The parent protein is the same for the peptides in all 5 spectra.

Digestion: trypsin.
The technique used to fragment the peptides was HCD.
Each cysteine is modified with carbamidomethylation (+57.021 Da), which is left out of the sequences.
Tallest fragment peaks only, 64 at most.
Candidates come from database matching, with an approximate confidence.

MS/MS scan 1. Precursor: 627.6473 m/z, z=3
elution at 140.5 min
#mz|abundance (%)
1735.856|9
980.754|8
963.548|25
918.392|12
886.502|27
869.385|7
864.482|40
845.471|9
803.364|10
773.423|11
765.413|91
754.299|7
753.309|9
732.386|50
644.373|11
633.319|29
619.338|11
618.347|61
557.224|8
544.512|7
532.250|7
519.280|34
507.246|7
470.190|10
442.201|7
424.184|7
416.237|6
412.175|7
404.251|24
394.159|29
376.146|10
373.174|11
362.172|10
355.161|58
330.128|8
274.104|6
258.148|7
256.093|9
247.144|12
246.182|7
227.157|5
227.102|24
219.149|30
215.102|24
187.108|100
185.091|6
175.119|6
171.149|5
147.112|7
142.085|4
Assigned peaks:
ion	m/z
y1 +K	147.112
y2 +V	246.182
y4 +SA	404.251
y5 +D	519.280
y6 +V	618.347
y7 +F	765.413
y8 +V	864.482
y9 +V	963.548
b2 +DV	215.102
b3 +D	330.128
b8	918.392
b7-H2O	753.309
b7-NH3	754.299
a2	187.108
int FV-CO	219.149
int PE	227.102
int FV	247.144
int DSA-H2O	256.093
int DSA	274.104
int PEQ	355.161
int FVD	362.172
int VDSA	373.174
int DPEQ	470.190
ID: DVDPEQSFVVFVDSAVK
ID confidence: 0.99

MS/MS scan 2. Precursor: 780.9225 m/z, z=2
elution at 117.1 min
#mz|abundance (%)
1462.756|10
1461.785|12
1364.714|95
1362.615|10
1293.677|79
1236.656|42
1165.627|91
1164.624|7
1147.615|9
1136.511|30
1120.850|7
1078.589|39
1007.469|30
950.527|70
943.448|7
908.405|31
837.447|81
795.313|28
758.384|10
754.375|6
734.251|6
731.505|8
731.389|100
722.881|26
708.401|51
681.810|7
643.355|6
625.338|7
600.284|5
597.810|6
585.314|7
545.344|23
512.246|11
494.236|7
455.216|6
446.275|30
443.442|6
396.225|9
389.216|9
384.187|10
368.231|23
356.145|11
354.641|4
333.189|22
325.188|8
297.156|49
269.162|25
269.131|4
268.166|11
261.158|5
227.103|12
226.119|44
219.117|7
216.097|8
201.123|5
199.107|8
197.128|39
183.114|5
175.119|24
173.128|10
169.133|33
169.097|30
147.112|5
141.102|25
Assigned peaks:
ion	m/z
y1 +R	175.119
y3 +SA	333.189
y4 +L	446.275
y5 +V	545.344
y6 +Y	708.401
y7 +E	837.447
y8 +L	950.527
y9 +Q	1078.589
y10 +S	1165.627
y11 +A	1236.656
y12 +G	1293.677
y13 +A	1364.714
y14 +P	1461.785
y14 2+	731.389
b2 +VP	197.128
b3 +A	268.166
b4 +G	325.188
b5 +A	396.225
y10-H2O	1147.615
y14-NH3 2+	722.881
a2	169.133
a5	368.231
int PA-CO	141.102
int PA	169.097
int SQ	216.097
int PAG	226.119
int PAGA	297.156
int PAGAS	384.187
int PAGASQ	512.246
ID: VPAGASQLEYVLSAR
ID confidence: 0.99
Probable co-eluting peptide: SLPEEVLMCDVDR (2+, m/z 781.86): b2 201.123, y3 389.216, y6 795.313, y8 1007.469, y9 1136.511

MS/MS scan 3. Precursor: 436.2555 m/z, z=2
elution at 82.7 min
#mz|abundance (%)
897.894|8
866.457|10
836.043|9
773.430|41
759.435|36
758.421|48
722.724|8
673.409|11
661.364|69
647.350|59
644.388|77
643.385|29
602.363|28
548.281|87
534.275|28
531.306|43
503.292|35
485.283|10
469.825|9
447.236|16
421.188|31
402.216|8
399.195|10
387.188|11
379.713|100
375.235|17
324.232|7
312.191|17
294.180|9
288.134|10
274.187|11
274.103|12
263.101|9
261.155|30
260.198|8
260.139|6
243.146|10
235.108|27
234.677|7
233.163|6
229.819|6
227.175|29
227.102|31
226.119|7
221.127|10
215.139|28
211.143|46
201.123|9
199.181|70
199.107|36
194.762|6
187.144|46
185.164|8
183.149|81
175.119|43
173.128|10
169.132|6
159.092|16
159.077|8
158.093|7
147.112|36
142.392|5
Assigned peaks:
ion	m/z
y1 +K	147.112
y2 +N	261.155
y3 +W	447.236
y4 +T	548.281
y5 +L	661.364
y6 +P	758.421
y6 2+	379.713
b2 +LP	211.143
b3 +L	324.232
y2-H2O	243.146
a2	183.149
int PLT-H2O	294.180
int PLT	312.191
imm(W)	159.092
ID: LPLTWNK
ID confidence: 0.99

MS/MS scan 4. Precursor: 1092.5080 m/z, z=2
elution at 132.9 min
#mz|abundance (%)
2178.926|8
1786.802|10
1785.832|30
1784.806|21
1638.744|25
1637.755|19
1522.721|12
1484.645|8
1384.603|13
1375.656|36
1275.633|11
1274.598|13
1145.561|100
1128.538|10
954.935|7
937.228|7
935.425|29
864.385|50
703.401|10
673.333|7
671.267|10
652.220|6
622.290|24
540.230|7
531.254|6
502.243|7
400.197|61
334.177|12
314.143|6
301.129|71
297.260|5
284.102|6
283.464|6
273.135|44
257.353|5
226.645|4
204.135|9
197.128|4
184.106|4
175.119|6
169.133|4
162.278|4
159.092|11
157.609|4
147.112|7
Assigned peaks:
ion	m/z
y1 +K	147.112
y5	622.290
y8 +GGQ	864.385
y9 +A	935.425
y11 +PL	1145.561
y12 +E	1274.598
y13 +T	1375.656
y14 +F	1522.721
y15 +D	1637.755
y16 +F	1784.806
b2 +NW	301.129
b3 +V	400.197
y11-NH3	1128.538
b2-NH3	284.102
a2	273.135
int AGGQ	314.143
imm(W)	159.092
ID: NWVFDFTEPLAGGQSCEVK
ID confidence: 0.99

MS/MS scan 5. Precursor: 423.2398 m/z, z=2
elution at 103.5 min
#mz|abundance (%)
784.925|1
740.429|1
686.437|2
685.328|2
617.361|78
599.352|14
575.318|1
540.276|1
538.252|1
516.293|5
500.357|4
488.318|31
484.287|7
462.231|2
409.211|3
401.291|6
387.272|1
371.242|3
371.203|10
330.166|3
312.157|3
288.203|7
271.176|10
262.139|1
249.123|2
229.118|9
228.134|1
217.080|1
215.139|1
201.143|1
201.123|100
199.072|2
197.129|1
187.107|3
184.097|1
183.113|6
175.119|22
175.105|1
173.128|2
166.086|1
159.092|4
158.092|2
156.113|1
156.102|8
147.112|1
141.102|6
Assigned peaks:
ion	m/z
y1 +R	175.119
y2 +L	288.203
y3 +I	401.291
y4 +S	488.318
y5 +E	617.361
b2 +DI	229.118
y1-NH3	158.092
y2-NH3	271.176
y5-H2O	599.352
a2	201.123
a3	330.166
int ES-H2O	199.072
int ES	217.080
ID: DIESILR
ID confidence: 0.99
Probable co-eluting peptide: RVDLVFEFDK (3+, m/z 423.23): y1 147.112, y2 262.139, b3 371.203, y3 409.211, b4 484.287, y4 538.252

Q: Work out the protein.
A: Putative lipoprotein (Bd0296, Q6MR05, Bdellovibrio bacteriovorus).